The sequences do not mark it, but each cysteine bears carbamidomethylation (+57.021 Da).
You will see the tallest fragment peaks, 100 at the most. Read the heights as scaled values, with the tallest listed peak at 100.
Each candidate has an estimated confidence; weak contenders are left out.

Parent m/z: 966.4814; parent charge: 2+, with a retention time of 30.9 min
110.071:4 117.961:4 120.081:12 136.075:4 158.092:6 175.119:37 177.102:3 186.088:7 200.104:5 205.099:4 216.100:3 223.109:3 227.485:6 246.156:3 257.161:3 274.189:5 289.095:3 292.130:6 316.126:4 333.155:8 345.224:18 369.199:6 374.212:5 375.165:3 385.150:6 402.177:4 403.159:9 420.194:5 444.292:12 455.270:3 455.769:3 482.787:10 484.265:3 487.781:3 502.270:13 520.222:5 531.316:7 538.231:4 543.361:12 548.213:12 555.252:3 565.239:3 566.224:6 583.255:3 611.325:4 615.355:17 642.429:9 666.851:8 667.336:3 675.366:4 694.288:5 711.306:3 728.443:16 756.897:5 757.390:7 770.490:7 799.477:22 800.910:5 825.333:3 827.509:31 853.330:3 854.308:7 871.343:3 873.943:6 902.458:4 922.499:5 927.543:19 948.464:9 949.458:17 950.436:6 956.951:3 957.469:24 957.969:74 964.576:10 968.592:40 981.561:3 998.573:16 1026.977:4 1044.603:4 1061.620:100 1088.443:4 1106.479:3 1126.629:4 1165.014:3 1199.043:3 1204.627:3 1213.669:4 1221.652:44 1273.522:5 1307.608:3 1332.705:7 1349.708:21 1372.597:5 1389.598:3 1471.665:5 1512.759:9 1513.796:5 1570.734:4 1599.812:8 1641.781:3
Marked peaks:
175.119 y1 +R
274.189 y2 +V
345.224 y3 +A
444.292 y4 +V
543.361 y5 +V
642.429 y6 +V
770.490 y7 +Q
827.509 y8 +G
964.576 y9 +H
482.787 y9++
1061.620 y10 +P
531.316 y10++
1221.652 y11 +C
611.325 y11++
1349.708 y12 +Q
675.366 y12++
1512.759 y13 +Y
756.897 y13++
1599.812 y14 +S
873.943 y15++ +F
902.458 y16++ +G
186.088 b2 +QG
333.155 b3 +F
420.194 b4 +S
583.255 b5 +Y
711.306 b6 +Q
871.343 b7 +C
1389.598 b12
257.161 y2-NH3
1044.603 y10-NH3
1204.627 y11-NH3
1332.705 y12-NH3
666.851 y12-NH3++
316.126 b3-NH3
402.177 b4-H2O
403.159 b4-NH3
565.239 b5-H2O
566.224 b5-NH3
694.288 b6-NH3
853.330 b7-H2O
854.308 b7-NH3
1088.443 b9-NH3
1273.522 b11-NH3
1372.597 b12-NH3
1471.665 b13-NH3
1570.734 b14-NH3
158.092 a2
957.469 parent-H2O++
957.969 parent-NH3++
177.102 int GF-CO
205.099 int GF
289.095 int QC
292.130 int YQ
110.071 H immonium
120.081 F immonium
136.075 Y immonium
Proposed sequence: QGFSYQCPHGQVVVAVR [99%]
Formula: C85H130N26O24S | Calculated mass: 1930.9472 Da | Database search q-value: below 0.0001 | From protein: Dermatopontin (DPT, P19427) | Residues: 44-60 | Organism: Bos taurus | Order not shown by the fragments: none

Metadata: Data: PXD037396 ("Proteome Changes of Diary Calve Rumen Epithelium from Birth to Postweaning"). The sample was prepared from Bos taurus. Sample details: strain: Holstein; material: rumen epithelium. The proteins underwent trypsin digestion. The fragmentation method was HCD, and the measurements were made on Q Exactive HF.